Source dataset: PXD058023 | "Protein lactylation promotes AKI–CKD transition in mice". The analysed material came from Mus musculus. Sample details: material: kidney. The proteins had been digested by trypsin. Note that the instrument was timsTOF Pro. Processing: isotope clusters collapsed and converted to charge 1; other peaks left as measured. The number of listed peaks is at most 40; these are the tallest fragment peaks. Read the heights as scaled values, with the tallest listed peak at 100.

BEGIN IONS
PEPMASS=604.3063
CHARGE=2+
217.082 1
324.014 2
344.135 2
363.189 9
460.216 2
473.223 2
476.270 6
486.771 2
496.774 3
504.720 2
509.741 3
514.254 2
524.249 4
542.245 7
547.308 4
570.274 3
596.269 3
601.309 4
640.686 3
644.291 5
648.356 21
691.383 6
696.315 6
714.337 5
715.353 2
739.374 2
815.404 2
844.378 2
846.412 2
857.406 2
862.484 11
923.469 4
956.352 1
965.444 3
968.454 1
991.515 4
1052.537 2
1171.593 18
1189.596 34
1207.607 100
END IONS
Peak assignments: y3+ +SEK 363.189, y4+ +L 476.270, y5+ +A 547.308, y6+ +T 648.356, y7+ +K(hib) 862.484, y8+ +E 991.515, b2+ +ES 217.082, b4-H2O+ 542.245, b6-H2O+ 714.337, parent+ 1207.607
Peptide candidates:
* ESEK(hib)TALSEK | 90%
PTMs: hydroxyisobutyrylation on K4
Chemical formula: C50H86N12O22
Error: +0.1 ppm
Matched intensity: 57%
Organism: Mus musculus
Measured neutral mass: 1206.598 Da
Residues the ladder does not order: E1-S2, S8-K10